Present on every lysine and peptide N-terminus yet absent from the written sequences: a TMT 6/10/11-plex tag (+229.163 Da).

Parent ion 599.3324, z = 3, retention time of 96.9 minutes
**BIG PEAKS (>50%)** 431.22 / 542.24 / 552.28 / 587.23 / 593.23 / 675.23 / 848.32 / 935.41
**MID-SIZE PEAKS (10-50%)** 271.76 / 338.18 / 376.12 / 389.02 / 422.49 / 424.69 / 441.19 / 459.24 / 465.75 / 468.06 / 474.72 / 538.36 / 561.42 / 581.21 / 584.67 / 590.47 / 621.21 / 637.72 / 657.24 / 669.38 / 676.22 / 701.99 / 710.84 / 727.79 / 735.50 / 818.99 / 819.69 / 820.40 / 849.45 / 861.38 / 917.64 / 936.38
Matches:
* MFIGGLSWDTT[Dehydrated]K: probable, 85%
Modifications: dehydration on T11 | Molecular formula: C78[13C]8H132N16[15N]2O21S | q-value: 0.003 | Source protein: Heterogeneous nuclear ribonucleoprotein D0 (HNRNPD, Q14103) | Protein positions: 99-110 | Measured neutral mass: 1794.975 Da | Order not shown by the fragments: M1-I3, D9-T10
Peak assignments:
ion	m/z
y4^2	338.18
y1	376.12
b6^2	424.69
y5^2	431.22
y2-18	441.19
y2	459.24
y6-18^2	465.75
b7^2	468.06
y6^2	474.72
b8-18^2	552.28
b8^2	561.42
b3	621.21
y4-18	657.24
b10^2	669.38
y4	675.23
y4 isotope	676.22
b11-18^2	701.99
b11^2	710.84
b5	735.50
b6	848.32
b6 isotope	849.45
y5	861.38
b7	935.41
b7 isotope	936.38

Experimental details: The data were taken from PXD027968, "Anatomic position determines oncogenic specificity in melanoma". The sample comes from Homo sapiens. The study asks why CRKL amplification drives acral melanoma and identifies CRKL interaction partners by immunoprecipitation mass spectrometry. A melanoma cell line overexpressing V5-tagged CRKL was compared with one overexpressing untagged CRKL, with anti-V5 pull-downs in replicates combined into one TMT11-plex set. Recorded for this sample: strain: WM3918; material: melanoma cells; genotype: CRKL overexpression; extract: anti-V5 immunoprecipitation; multiplexed groups: V5-tagged CRKL bait (6 replicates) and untagged CRKL control (5 replicates). Protein cleavage by trypsin. For these measurements the instrument was Orbitrap Fusion Lumos and fragmentation was done by CID. Fragments were measured at unit resolution, so match them within 0.5 m/z.